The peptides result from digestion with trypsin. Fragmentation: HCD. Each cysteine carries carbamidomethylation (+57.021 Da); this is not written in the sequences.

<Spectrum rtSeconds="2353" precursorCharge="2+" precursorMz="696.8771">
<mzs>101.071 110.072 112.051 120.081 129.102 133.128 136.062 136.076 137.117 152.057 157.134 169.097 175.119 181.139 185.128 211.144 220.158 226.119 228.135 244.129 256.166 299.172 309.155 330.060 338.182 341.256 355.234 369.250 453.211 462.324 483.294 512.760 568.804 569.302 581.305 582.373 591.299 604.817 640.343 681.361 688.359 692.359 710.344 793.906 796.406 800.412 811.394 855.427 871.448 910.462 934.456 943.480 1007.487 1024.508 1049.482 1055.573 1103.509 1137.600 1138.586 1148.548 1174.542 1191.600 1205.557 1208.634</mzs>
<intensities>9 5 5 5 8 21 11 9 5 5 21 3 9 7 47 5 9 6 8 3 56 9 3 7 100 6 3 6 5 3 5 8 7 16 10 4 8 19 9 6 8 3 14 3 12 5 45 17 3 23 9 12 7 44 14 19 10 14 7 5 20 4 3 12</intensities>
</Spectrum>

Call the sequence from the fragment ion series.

Neutral precursor mass: 1391.740 Da, from m/z 696.8771 at charge 2+.

y-ion series, C-terminus onward, starting at 19.018 (water plus a proton):
y1 175.119: +156.101 = R
y2 338.182: +163.063 = Y
y3 453.211: +115.029 = D
y4 581.305: +128.094 = K
y5 710.344: +129.039 = E
y6 811.394: +101.050 = T
y7 910.462: +99.068 = V
y8 1024.508: +114.046 = N
y9 1137.600: +113.092 = L/I
y10 1208.634: +71.034 = A
Interval from the last y ion to the full peptide (MH+): 184.11 = a gap, perhaps A + L/I

b series (read from the N-terminus; start 1.007, a proton):
b2 185.128: +184.121 = a gap, perhaps A + L/I
b3 256.166: +71.038 = A
b4 369.250: +113.084 = L/I
b5 483.294: +114.044 = N
b 1055.573: +572.279 = a stretch that the mass alone does not identify
What remains between the final b ion and the whole peptide (MH+, less water)? 319.16 = a gap, perhaps R + Y

Sequence with mass gaps: [184.121 Da]ALNVTEKDYR. L is written for L/I.

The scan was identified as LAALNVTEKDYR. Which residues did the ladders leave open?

Gap 184.121 -> LA (184.121)
Calculated mass 1391.741 Da; observed 1391.740 Da.

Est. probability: 99%
Explained peaks: y_1 at 175.119 | y_2 at 338.182 | y_3 at 453.211 | y_4 at 581.305 | y_5 at 710.344 | y_6 at 811.394 | y_7 at 910.462 | y_8 at 1024.508 | y_8²⁺ at 512.760 | y_9 at 1137.600 | y_9²⁺ at 569.302 | y_10 at 1208.634 | y_10²⁺ at 604.817 | b_2 at 185.128 | b_3 at 256.166 | b_4 at 369.250 | b_5 at 483.294 | b_10 at 1055.573 | y_8-NH3 at 1007.487 | y_10-NH3 at 1191.600 | a_2 at 157.134 | a_4 at 341.256 | prec-NH3²⁺ at 688.359 | int. LN at 228.135 | int. KD at 244.129 | int. ALN at 299.172 | immonium Y at 136.076